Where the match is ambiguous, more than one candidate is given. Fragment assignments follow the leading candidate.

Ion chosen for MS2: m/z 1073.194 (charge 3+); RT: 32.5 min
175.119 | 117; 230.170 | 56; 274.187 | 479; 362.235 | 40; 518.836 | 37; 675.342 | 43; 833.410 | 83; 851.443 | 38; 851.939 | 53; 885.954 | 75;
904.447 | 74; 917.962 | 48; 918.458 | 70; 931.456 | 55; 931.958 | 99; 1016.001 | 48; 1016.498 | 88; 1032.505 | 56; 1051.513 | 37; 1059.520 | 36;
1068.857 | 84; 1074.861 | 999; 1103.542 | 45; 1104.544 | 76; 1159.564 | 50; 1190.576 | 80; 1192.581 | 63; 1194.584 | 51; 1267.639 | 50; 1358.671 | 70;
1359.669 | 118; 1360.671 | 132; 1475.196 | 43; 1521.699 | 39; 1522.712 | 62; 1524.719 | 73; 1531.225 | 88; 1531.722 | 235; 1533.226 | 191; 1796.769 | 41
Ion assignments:
175.119	y1
274.187	y2
675.342	y6
833.410	y8
904.447	y9
1032.505	y10
1103.542	y11
1190.576	y12
1358.671	y14
362.235	b1
518.836	b4++
Suggested sequence: [+304.2071]-GLK[+304.2071]EQC[+57.0215]TGGC[+57.0215]C[+57.0215]PASAQAGTGQTDVR (prob. 90%)
Modifications: a TMTpro tag on the N-terminus, a TMTpro tag on K3, carbamidomethylation on C6, carbamidomethylation on C10 and carbamidomethylation on C11; Cleavages seen: 11 of 24; Protein's organism: Homo sapiens; Residues whose order the peaks leave open: L2-E4, Q5-C11, P12-A13, G18-T19, G20-D23

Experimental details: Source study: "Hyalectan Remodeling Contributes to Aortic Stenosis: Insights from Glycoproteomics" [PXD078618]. Sample organism: Homo sapiens. Sample conditions: material: aortic valve leaflet; extract: guanidine HCl extract, glycopeptide enriched (HILIC-Z); multiplexed groups: control valve, noncalcified and calcified regions of diseased valve, pooled reference. The sample was digested using trypsin. Instrument and fragmentation method: Orbitrap Ascend, HCD.